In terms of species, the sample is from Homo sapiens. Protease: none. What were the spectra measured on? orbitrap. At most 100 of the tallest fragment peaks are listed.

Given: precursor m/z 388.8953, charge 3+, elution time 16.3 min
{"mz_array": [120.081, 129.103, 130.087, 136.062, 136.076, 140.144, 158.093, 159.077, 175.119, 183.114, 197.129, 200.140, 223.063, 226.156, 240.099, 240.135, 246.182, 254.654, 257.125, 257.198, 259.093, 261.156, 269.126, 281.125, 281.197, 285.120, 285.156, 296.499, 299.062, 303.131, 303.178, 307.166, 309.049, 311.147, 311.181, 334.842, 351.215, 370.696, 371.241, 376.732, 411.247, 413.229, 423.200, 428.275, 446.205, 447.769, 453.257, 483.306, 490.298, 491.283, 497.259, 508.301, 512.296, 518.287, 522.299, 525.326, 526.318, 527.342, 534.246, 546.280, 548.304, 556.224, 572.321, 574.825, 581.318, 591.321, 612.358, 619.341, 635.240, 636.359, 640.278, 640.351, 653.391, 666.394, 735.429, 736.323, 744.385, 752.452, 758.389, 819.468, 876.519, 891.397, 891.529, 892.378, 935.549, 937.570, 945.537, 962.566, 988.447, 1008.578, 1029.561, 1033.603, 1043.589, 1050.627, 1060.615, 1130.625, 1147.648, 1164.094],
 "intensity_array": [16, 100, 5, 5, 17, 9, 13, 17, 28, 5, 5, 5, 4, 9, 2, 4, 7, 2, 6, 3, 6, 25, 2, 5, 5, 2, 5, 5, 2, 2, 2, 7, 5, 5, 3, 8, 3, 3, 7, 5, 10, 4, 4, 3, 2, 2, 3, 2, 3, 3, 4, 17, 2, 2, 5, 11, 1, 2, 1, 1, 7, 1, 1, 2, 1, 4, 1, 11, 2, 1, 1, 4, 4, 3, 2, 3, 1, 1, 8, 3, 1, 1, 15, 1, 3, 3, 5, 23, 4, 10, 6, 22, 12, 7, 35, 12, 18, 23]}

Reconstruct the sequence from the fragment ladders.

Precursor (3+) at m/z 388.8953: neutral mass 1163.664 Da.

y series (read from the C-terminus; start 19.018, water plus a proton):
y1 175.119: +156.101 = R
y3 428.275: +253.156 = a gap (could be P + R, in either order)
y4 525.326: +97.051 = P
y5 653.391: +128.065 = Q
y6 752.452: +99.061 = V
y? 1050.627: +298.175 = a gap, left open
End of the y ladder to MH+: 114.04 = N

b series, N-terminal residue first, counted from a proton (1.007):
b? 257.125: +256.118 = a mass that would fit Q + Q
b? 413.229: +156.104 = R
b? 512.296: +99.067 = V
b? 640.351: +128.055 = Q

Between the cleavages of b 257.125 and y 1050.627, by the precursor mass: 142.07 = a mass that would fit A + A

Partial sequence: N[142.07 Da]RVQP[253.156 Da]R.

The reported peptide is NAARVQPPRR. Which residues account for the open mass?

The gap of 142.07 is AA, calculated 142.074.
The gap of 253.156 is PR, calculated 253.154.
Its calculated mass is 1163.664 Da, and the precursor gives 1163.664.

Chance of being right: 0.99
Assignments: a2 158.093; y1 175.119; b3-NH3 240.099; y4-NH3²⁺ 254.654; b3 257.125; int. PPR 351.215; y6²⁺ 376.732; y3-NH3 411.247; b4 413.229; y3 428.275; y8²⁺ 490.298; y4-NH3 508.301; b5 512.296; y4 525.326; a6 612.358; y5-NH3 636.359; b6 640.351; y5 653.391; y6-NH3 735.429; y6 752.452; y7-NH3 891.529; y8-NH3 962.566; y9-NH3 1033.603; y9 1050.627